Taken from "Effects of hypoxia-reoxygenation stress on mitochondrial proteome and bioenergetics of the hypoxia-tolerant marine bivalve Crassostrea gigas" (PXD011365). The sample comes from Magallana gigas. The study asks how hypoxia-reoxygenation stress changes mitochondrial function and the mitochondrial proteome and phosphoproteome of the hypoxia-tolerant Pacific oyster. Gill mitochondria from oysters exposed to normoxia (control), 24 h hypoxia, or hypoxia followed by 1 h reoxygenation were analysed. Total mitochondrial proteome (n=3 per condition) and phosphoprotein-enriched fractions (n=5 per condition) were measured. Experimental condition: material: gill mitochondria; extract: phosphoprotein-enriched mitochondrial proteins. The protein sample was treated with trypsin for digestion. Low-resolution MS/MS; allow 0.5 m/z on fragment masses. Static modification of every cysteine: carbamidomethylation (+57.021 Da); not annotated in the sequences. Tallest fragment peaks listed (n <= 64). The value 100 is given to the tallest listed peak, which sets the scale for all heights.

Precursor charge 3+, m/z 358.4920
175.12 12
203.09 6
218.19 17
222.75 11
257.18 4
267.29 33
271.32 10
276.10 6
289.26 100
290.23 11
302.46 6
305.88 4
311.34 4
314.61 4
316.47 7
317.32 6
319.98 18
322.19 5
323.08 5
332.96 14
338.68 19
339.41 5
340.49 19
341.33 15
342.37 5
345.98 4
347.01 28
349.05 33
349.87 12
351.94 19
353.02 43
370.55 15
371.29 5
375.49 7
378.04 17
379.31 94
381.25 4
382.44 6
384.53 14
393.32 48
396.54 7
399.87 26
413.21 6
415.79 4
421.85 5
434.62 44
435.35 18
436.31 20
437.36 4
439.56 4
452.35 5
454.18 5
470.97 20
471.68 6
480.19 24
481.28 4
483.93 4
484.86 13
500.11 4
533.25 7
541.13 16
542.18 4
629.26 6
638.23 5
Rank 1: DCHQPFGGR, 0.99
Modifications: only the fixed ones; Chemical formula: C44H64N16O14S; Theoretical neutral mass: 1072.4509 Da; Matched intensity: 35%; Precursor neutral mass: 1072.454 Da
Ion assignments: 289.26 -> y3; 393.32 -> b6^2; 267.29 -> y5^2; 399.87 -> y7^2; 480.19 -> y8^2; 436.31 -> y4; 319.98 -> b5^2; 541.13 -> b4; 175.12 -> y1; 271.32 -> b4^2; 533.25 -> y5; 413.21 -> b3; 276.10 -> b2; 638.23 -> b5; 437.36 -> y4+i; 542.18 -> b4+i